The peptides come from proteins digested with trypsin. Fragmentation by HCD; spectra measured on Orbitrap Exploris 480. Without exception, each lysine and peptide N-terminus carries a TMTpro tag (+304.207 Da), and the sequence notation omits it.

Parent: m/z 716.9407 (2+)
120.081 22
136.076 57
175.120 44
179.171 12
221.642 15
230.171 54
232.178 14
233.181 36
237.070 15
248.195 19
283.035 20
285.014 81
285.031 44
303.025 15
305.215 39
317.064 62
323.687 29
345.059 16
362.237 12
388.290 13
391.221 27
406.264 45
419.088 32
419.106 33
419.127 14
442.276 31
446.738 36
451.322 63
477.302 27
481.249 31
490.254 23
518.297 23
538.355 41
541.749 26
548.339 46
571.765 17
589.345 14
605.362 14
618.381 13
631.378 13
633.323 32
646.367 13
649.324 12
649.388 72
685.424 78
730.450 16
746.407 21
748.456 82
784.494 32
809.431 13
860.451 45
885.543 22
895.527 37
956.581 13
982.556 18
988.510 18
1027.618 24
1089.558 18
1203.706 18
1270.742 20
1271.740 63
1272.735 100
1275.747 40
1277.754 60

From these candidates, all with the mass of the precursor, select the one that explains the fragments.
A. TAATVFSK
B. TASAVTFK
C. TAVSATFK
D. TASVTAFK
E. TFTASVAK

TAATVFSK, choice A. Matched b and y ions stand at 14 for A, 6 for B, 6 for C, 6 for D and 4 for E.

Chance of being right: 99%
Annotated peaks: y1 at 451.322 | y2 at 538.355 | y3 at 685.424 | y4 at 784.494 | y5 at 885.543 | y6 at 956.581 | y7 at 1027.618 | b1 at 406.264 | b2 at 477.302 | b3 at 548.339 | b4 at 649.388 | b5 at 748.456 | b6 at 895.527 | b7 at 982.556 | b4-H2O at 631.378 | b5-H2O at 730.450 | immonium F at 120.081 | cleaved tag at 305.215